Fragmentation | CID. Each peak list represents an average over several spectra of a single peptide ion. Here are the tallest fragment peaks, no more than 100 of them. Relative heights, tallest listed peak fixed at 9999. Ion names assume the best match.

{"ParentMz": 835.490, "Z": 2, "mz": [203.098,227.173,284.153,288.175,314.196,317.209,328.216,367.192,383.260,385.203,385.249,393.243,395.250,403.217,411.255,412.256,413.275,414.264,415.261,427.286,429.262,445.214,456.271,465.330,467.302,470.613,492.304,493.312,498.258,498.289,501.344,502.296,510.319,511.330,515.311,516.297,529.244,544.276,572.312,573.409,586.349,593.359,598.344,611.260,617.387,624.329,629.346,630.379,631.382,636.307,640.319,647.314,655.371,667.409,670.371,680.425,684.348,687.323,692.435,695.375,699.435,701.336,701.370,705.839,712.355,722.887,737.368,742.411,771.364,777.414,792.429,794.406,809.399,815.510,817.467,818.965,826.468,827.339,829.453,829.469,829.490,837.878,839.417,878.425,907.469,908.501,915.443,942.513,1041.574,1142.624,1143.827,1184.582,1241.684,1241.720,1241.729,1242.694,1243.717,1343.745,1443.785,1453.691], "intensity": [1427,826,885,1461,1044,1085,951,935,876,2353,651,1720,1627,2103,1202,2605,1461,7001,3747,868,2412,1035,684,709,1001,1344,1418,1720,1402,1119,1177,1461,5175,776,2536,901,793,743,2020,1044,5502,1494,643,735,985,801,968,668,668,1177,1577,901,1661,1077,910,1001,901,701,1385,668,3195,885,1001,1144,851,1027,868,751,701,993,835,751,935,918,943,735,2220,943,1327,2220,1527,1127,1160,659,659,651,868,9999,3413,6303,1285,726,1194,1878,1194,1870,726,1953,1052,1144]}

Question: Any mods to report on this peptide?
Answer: No.

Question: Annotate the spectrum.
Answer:
| m/z | ion |
|---|---|
| 317.209 | y3 |
| 414.264 | y4 |
| 515.311 | y5 |
| 586.349 | y6 |
| 699.435 | y7 |
| 942.513 | y9 |
| 1041.574 | y10 |
| 1142.624 | y11 |
| 1241.684 | y12 |
| 1443.785 | y14 |
| 227.173 | b2 |
| 328.216 | b3 |
| 429.262 | b4 |
| 498.289 | y5-NH3 |
| 411.255 | b4-H2O |
| 510.319 | b5-H2O |
| 826.468 | p-H2O²⁺ |
| 403.217 | int(TTVT) |
| 415.261 | y4 M+1 |
| 511.330 | b5-H2O M+1 |

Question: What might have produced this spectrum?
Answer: IITTVTVNEIATPGLK
Certainty: 99%
Also possible: -